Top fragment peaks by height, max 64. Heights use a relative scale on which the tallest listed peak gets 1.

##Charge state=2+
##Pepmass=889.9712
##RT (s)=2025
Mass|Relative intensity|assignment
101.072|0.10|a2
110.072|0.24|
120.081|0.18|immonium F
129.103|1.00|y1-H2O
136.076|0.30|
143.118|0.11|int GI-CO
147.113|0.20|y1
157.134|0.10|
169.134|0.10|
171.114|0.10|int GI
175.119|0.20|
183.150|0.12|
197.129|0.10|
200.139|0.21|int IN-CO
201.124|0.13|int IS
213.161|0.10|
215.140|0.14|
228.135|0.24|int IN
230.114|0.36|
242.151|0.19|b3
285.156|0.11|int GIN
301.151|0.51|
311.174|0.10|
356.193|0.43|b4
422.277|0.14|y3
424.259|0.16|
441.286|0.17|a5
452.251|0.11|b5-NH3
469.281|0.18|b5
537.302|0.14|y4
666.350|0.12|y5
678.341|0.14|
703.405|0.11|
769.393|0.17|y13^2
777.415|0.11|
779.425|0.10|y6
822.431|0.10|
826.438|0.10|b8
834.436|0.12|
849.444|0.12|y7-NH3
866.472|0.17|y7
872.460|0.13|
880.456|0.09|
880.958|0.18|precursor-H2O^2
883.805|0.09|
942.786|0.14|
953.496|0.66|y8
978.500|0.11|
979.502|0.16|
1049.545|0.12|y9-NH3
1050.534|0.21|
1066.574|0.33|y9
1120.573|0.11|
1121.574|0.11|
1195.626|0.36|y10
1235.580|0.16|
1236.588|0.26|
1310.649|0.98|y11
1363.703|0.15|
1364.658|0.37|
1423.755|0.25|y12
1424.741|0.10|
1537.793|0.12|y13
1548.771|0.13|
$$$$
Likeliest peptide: AGINIDEISSLEDFKK
Match confidence: 99%
Mods: none | Formula: C78H127N19O28 | Theoretical neutral mass: 1777.9098 Da | Precursor mass error: +10.1 ppm | Share of listed intensity explained: 58% | Cleavages seen: 12 of 15 | Source protein: Coenzyme F390 synthetase (MMP0314, Q6M0F7) | Organism: Methanococcus maripaludis | Measured neutral mass: 1777.928 Da | Residues the ladder does not order: A1-I3, F14-K15

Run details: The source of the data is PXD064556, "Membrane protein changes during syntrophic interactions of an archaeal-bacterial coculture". Species in the dataset: Nitratidesulfovibrio vulgaris str. Hildenborough and Methanococcus maripaludis S2. Experimental condition: treatment: monoculture; material: whole cells; medium: CCMA medium, anaerobic, 37 °C; time: stationary phase. Peptides were produced with trypsin as the protease. Fragmentation: HCD; instrument: Orbitrap Exploris 480.